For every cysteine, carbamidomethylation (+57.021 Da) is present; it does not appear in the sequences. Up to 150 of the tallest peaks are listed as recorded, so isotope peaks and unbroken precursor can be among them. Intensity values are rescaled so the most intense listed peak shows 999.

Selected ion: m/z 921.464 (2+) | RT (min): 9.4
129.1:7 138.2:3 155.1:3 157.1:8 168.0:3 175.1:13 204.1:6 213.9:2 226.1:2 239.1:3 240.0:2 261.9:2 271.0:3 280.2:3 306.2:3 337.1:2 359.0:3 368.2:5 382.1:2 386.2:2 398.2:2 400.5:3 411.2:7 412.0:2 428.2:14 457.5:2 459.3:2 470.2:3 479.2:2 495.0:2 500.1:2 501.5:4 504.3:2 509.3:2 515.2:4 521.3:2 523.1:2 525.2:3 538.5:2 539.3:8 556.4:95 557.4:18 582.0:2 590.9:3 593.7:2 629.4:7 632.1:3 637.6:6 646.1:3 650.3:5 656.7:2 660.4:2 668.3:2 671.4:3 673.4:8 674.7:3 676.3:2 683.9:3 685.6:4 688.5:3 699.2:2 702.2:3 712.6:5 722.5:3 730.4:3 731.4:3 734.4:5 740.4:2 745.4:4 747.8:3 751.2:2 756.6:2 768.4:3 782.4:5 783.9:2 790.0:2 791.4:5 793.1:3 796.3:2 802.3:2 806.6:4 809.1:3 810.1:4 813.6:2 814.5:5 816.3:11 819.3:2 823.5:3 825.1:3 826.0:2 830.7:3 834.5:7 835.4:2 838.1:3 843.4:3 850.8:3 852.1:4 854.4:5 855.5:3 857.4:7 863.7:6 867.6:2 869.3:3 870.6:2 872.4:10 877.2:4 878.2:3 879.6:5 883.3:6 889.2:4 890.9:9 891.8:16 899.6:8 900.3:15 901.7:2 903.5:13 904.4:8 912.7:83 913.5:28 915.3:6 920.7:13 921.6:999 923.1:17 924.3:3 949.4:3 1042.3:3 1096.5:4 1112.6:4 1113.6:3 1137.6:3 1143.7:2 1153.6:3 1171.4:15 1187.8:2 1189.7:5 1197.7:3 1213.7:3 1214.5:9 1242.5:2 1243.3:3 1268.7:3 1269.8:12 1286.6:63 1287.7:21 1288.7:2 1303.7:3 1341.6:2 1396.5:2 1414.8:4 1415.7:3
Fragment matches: y1 +R (175.1), y4 +PGV (428.2), y5 +K (556.4), y6 +D (671.4), y10 (1112.6), y11 +T (1213.7), y12 +Q (1341.6), b7 (730.4), b11 (1171.4), b12 +D (1286.6), y1-H2O (157.1), y4-NH3 (411.2), y5-NH3 (539.3), y7-H2O (782.4), b11-H2O (1153.6), a1 (129.1), precursor-H2O^2+ (912.7), y5 isotope (557.4), y10 isotope (1113.6), b12 isotope (1287.7)
Candidates:
#1 RGASEQTPSQEDKPGVR	almost certain
Chemical formula: C74H124N26O29
Matched intensity: 20%
Backbone bonds with an ion: 7 of 16
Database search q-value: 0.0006
Observed mass: 1840.913 Da
Order not fixed by the main ion series: R1-E5, P8-E11, P14-V16

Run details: Taxon: Sus scrofa domesticus. The sample: strain: Duroc; material: seminal plasma extracellular vesicles; method: nano-LC C18, Orbitrap Fusion Lumos, positive mode, data-dependent acquisition. Proteins were subjected to digestion with trypsin. Which fragmentation method? HCD. Fragment masses are of low resolution, good to about 0.5 m/z.